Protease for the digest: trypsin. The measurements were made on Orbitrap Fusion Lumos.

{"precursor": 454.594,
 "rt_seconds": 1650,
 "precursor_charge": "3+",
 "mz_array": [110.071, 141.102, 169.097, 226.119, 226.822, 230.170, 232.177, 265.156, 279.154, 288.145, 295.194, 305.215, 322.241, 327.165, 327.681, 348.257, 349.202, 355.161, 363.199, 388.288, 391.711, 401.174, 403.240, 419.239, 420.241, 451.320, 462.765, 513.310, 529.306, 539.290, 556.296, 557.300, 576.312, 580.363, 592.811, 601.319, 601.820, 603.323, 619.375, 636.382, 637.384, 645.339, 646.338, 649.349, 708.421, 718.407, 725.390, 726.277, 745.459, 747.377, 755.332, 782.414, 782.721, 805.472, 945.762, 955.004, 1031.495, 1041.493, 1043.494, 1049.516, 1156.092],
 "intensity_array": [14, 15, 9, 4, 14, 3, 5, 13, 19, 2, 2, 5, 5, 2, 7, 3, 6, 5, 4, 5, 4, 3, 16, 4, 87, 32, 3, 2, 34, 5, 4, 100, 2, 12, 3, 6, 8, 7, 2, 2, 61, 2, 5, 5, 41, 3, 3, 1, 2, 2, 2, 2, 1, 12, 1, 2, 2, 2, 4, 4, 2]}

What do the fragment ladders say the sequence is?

Precursor m/z 454.594 at 3+ works out to 1360.760 Da neutral mass.

y ladder from the C-terminus, baseline water + proton = 19.018:
y1 451.320: +432.302 = K(+304.21)
y2 580.363: +129.043 = E
y3 637.384: +57.021 = G
y4 708.421: +71.037 = A
y5 805.472: +97.051 = P
Difference between MH+ and the last y ion: 556.30 = maybe D + H, after taking off the terminal +304.21; order not shown

The b ladder begins at 1.007 (a proton) and is read from the N-terminus:
b1 420.241: +419.234 = D with the terminal +304.21
b2 557.300: +137.059 = H
b4 725.390: +168.090 = maybe A + P; order not shown
b5 782.414: +57.024 = G
Whole peptide (MH+, less water) minus the last b ion: 561.34 = maybe E + K(+304.21); order not shown

For the matched peptide, [TMTpro]-DHPAGEK[TMTpro], the calculated mass is 1360.760 Da.

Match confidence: confident
Interpreted peaks: Imm-H = 110.07, PA-CO internal = 141.10, PA internal = 169.10, PAG internal = 226.12, b2++ = 279.15, tag ion = 305.22, b3++ = 327.68, PAGE internal = 355.16, b4++ = 363.20, b5++ = 391.71, y5++ = 403.24, b1 = 420.24, y1 = 451.32, y6-H2O++ = 462.77, a2 = 529.31, b2-H2O = 539.29, b2 = 557.30, y2 = 580.36, y3-H2O = 619.38, y3 = 637.38, y4 = 708.42, b4 = 725.39, b5 = 782.41, y5 = 805.47